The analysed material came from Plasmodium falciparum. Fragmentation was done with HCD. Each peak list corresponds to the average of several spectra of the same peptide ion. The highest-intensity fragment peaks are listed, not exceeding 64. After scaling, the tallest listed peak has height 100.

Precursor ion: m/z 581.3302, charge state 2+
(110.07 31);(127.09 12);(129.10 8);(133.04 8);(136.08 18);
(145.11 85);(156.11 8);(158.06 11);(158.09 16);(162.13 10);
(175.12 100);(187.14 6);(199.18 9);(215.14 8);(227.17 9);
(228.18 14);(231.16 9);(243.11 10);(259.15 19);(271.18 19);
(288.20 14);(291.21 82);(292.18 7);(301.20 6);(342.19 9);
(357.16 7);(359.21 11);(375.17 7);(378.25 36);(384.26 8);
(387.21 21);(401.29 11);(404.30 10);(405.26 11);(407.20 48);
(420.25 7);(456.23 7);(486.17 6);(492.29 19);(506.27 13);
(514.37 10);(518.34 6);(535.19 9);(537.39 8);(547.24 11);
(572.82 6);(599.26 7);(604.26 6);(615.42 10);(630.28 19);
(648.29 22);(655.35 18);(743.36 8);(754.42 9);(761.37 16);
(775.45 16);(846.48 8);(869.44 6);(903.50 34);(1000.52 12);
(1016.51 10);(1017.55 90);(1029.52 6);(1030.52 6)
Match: (itraq4)-NGAC(cam)TIILR - 99%
PTMs: an iTRAQ 4-plex tag on the N-terminus and carbamidomethylation on C4 | Molecular formula: C46[13C]3H88N15[15N]O14S | Theoretical neutral mass: 1160.6458 Da | Bond coverage: 8 of 8
Ion assignments: 133.04 (imm. C(cam)), 145.11 (tag ion), 158.09 (y1-NH3), 175.12 (y1), 231.16 (a1), 259.15 (b1), 271.18 (y2-NH3), 288.20 (y2), 357.16 (int(C(cam)TI-H2O)), 359.21 (a3), 375.17 (int(C(cam)TI)), 384.26 (y3-NH3), 387.21 (b3), 401.29 (y3), 514.37 (y4), 547.24 (b4), 572.82 (parent-NH3^2), 615.42 (y5), 630.28 (b5-H2O), 648.29 (b5), 743.36 (b6-H2O), 761.37 (b6), 775.45 (y6), 846.48 (y7), 903.50 (y8)